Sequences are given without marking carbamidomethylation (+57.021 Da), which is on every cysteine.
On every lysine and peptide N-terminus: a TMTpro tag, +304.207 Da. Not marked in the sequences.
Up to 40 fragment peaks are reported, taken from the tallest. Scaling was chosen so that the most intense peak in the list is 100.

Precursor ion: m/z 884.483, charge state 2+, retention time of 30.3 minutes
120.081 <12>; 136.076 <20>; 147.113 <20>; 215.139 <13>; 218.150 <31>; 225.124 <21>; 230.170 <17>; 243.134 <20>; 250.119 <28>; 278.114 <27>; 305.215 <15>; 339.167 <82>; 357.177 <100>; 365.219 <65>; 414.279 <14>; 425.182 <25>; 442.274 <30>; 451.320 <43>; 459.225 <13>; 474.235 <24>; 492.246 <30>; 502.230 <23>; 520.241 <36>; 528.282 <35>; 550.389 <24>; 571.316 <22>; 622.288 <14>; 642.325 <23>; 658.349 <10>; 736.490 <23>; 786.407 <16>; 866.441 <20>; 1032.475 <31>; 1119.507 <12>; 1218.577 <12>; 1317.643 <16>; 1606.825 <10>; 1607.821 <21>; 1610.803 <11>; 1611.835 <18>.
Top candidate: HESQMDSVVK - almost certain, 99%
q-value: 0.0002
Organism: Homo sapiens
Precursor neutral mass: 1766.951 Da
Stretches of unproven order: none
Annotation:
451.320: y1
550.389: y2
736.490: y4
442.274: b1
571.316: b2
658.349: b3
786.407: b4
459.225: b5(2+)
1032.475: b6
1119.507: b7
1218.577: b8
1317.643: b9
414.279: a1
305.215: intact tag

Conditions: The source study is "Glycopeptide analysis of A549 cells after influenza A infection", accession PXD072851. Cells lysed in strong lysis buffer, trypsin digestion, TMT labelling, glycopeptide enrichment with phenylboronic acid beads (glyco proteome), off-line pre-fractionation, nano-LC-MS/MS on Orbitrap (Q Exactive Plus / Exploris 480). Recorded for this sample: organism: Homo sapiens; influenza A virus; strain: A549; material: cells; fraction: F13. Cleavage enzyme: trypsin. Fragmentation type: HCD.